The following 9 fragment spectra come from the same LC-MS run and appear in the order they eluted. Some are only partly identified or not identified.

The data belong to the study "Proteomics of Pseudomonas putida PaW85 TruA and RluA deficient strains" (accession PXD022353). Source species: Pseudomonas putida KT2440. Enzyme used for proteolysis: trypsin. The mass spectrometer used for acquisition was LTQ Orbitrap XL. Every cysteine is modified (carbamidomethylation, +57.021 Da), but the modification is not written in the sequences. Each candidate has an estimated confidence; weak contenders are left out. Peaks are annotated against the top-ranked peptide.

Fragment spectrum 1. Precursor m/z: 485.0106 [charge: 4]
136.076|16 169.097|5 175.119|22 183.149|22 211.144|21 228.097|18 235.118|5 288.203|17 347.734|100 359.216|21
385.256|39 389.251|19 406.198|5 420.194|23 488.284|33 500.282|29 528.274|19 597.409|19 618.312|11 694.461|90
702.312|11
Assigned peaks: y1 175.12; y2 288.20; y4 488.28; y6^2 359.22; y11^2 618.31; y14^3 528.27; b2 211.14; a2 183.15
Proposed sequence: IPAAPHLSCVGDTKAELR selected as M+2 (good)

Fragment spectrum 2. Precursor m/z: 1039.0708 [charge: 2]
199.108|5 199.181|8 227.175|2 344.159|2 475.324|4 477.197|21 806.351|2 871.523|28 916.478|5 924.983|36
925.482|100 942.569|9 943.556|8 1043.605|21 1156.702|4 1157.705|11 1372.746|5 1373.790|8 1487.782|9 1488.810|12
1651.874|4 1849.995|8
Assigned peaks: y4 475.32; y8 871.52; y9 942.57; y10 1043.61; y11 1156.70; y13 1372.75; y14 1487.78; y17^2 924.98; b2 227.18; y17-17^2 916.48; a2 199.18; internal PT 199.11; internal PTYD 477.20; y17^2 iso1 925.48; y11 iso1 1157.71
Proposed sequence: ILPTYDSELTAPVAESLKK selected as M+2 (good)

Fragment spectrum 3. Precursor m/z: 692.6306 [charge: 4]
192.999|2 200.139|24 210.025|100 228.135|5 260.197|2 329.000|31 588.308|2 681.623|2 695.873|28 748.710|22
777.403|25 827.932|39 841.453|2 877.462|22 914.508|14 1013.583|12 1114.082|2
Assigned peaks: y2 260.20; y14^2 695.87; y15^2 777.40; y16^2 827.93; y17^2 877.46; b2 228.14; b8 914.51; b9 1013.58; a2 200.14
Proposed sequence: NLQGKPLYVVTYGSFANRDAAVAAIK selected as M+1 (good)

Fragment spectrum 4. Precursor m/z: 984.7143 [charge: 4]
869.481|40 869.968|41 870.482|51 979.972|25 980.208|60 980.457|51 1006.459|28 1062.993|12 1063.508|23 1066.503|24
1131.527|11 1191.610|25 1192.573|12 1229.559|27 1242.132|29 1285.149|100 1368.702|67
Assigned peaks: y9 1066.50; y10 1229.56; y18^2 1006.46; y19^2 1062.99; y20^2 1131.53; b22^2 1192.57; p-17^4 979.97
Proposed sequence: NGEWDKGTLTEDNVLHISEGSTALHYGQQCFEGLK selected as M+2 (tentative); or N[Deamidated]GEWDKGTLTEDNVLHISEGSTALHYGQQCFEGLK selected as M+1 (speculative)
The extra dalton could be deamidation or an isotope peak.

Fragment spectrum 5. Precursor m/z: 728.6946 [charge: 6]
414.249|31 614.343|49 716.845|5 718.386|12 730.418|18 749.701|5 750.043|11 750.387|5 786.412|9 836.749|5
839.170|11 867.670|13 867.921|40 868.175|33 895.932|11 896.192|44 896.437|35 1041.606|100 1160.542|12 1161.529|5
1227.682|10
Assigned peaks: y7 718.39; y14^2 716.85; y17^2 896.44; y21^3 749.70; b8 786.41
Proposed sequence: NIKGSNTALDAVYHFNNPYDAIRPYVSAGFSHQSLGQTGR selected as M+1 (tentative); or NIKGSNTALDAVYHFN[Deamidated]NPYDAIRPYVSAGFSHQSLGQTGR (speculative); or NIKGSNTALDAVYHFNN[Deamidated]PYDAIRPYVSAGFSHQSLGQTGR (speculative)
The extra dalton could be deamidation or an isotope peak.

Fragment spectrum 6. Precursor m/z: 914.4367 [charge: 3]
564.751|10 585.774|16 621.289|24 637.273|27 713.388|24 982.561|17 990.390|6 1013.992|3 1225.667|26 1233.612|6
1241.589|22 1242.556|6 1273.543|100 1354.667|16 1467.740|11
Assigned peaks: y10 1273.54; y10^2 637.27; b11^2 585.77; b12 1241.59; b12^2 621.29; b13 1354.67; b14 1467.74
Proposed sequence: LPHASSVADYEALLPWNCSPEMPR selected as M+1 (tentative)

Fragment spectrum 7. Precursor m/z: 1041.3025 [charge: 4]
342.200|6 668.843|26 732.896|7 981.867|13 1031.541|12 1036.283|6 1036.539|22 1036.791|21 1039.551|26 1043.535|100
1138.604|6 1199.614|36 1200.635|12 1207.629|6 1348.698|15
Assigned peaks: y9 1043.54; y11 1199.61; y12^2 668.84; y13^2 732.90; y20^2 1031.54; y22^2 1138.60; b3 342.20; b30^3 1039.55; p-17^4 1036.28; p-17^4 iso1 1036.54; p-17^4 iso2 1036.79
Proposed sequence: VLELANDKFQLGFSLAHDVIGGAAIDKHGVPLADETLER selected as M+3 (tentative)

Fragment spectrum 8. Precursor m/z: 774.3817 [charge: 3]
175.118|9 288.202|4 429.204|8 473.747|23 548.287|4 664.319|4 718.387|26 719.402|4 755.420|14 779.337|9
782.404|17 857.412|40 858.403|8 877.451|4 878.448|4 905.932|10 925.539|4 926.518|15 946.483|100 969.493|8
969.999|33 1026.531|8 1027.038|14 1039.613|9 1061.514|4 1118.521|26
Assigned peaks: y1 175.12; y2 288.20; y4 548.29; y6 718.39; y8 946.48; y8^2 473.75; y9 1061.51; y10 1118.52; b8 782.40; b9-17 878.45
Proposed sequence: QVAGSPLELSGYGDPMGLMELR selected as M+1 (good)

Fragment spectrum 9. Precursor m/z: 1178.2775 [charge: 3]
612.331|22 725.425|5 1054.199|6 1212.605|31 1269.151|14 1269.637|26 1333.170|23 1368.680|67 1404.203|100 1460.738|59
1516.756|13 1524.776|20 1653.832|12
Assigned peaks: y21^2 1212.61; y22^2 1269.15; y23^2 1333.17; y24^2 1368.68; y25^2 1404.20; y26^2 1460.74; y27^2 1524.78; b5 612.33; b6 725.43
Proposed sequence: LLEQQLAAQLAELEALKNDSALKQEMEFETK selected as M+1 (tentative)